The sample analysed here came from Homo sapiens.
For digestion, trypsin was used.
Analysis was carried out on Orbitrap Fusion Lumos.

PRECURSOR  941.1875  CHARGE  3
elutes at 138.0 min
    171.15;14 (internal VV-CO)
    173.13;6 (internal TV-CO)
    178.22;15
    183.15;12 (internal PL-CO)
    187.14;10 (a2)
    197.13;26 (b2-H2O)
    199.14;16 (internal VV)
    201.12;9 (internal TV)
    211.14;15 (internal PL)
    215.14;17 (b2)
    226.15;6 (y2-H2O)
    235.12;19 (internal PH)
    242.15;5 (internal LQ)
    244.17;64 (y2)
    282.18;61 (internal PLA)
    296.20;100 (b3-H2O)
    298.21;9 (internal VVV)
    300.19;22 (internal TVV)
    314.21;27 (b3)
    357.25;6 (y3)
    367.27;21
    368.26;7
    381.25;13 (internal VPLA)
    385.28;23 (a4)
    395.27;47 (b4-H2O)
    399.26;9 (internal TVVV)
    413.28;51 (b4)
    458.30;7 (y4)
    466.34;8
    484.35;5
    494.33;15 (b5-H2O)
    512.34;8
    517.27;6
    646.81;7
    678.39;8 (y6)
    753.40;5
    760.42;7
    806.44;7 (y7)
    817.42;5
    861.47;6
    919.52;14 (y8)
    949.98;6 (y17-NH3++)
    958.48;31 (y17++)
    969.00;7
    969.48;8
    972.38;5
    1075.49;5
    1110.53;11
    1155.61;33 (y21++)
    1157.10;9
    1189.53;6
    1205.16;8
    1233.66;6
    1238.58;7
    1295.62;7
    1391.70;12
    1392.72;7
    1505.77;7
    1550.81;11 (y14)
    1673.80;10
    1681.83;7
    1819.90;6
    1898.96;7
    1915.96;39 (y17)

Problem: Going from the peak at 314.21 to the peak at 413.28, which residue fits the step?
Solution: Here the gap is 99.07, a match for valine (V) with its residue mass of 99.07.

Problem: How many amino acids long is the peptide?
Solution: Its length is 26 residues.

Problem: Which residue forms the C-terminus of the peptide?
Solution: K = lysine.

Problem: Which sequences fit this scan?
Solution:
  LTVVVPLAIPHMTSENTVLQGYTIPK, secure, 99%

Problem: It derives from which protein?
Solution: Cytochrome P450 2U1 (CYP2U1, Q7Z449), residues 413 to 438.